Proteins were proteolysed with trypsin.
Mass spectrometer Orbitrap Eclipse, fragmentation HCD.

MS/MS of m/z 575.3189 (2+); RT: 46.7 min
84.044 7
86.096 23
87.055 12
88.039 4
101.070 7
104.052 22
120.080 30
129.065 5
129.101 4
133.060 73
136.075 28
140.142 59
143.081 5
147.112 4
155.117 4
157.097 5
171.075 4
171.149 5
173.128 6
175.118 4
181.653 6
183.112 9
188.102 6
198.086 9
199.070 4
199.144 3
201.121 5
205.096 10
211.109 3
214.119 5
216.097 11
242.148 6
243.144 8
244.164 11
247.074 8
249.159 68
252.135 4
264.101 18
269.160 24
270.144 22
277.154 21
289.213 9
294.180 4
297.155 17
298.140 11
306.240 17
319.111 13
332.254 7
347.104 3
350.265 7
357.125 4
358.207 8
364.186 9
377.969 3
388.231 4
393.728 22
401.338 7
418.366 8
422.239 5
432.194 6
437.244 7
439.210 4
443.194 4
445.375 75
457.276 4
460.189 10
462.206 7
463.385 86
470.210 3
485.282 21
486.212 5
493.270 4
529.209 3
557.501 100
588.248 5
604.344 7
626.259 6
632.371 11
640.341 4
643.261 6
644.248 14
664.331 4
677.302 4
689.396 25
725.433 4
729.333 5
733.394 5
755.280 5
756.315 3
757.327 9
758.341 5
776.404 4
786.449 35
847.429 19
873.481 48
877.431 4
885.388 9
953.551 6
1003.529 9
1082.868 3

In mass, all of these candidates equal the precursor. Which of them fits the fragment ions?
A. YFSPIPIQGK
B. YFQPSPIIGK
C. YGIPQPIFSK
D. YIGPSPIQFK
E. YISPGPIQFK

Option E.

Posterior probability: 99%
Identified fragments: 84.04 = immonium Q-NH3 | 86.10 = immonium L/I | 101.07 = immonium Q | 120.08 = immonium F | 129.10 = y1-H2O | 136.08 = immonium Y | 147.11 = y1 | 249.16 = a2 | 252.14 = internal-PGP | 277.15 = b2 | 294.18 = y2 | 364.19 = b3 | 393.73 = y7²⁺ | 422.24 = y3 | 437.24 = y8²⁺ | 632.37 = y5 | 640.34 = internal-PGPIQF | 689.40 = y6 | 786.45 = y7 | 873.48 = y8 | 1003.53 = b9
Further peaks fit a co-eluting peptide: FGVNEFVNPK (2+), giving 205.10 = b2 | 244.16 = y2 | 358.21 = y3 | 457.28 = y4 | 604.34 = y5 | 847.43 = y7